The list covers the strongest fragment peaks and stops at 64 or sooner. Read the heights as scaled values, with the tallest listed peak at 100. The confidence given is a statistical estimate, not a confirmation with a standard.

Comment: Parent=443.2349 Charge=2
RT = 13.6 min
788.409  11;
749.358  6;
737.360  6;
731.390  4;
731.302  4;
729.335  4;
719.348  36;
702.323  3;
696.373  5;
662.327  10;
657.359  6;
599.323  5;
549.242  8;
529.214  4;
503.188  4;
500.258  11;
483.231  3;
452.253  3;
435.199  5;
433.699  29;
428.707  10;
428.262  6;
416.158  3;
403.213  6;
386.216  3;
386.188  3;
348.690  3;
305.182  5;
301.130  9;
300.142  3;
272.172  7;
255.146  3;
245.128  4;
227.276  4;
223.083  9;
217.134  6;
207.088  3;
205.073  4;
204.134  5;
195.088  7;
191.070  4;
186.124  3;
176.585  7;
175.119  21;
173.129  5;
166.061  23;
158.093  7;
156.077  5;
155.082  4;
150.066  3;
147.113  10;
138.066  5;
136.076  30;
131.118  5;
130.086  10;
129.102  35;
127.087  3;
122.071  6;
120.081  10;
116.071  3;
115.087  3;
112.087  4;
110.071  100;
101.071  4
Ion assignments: 175.119 -> y1 | 403.213 -> y3 | 731.390 -> y6 | 788.409 -> y7 | 155.082 -> b2 | 158.093 -> y1-NH3 | 386.188 -> y3-NH3 | 127.087 -> a2 | 112.087 -> Imm-R-NH3
Match: PGNTLPMR
Est. probability: 50%
Also possible: something unlisted, probability 50%

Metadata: The enzyme used for digestion was trypsin. Fragmentation = HCD.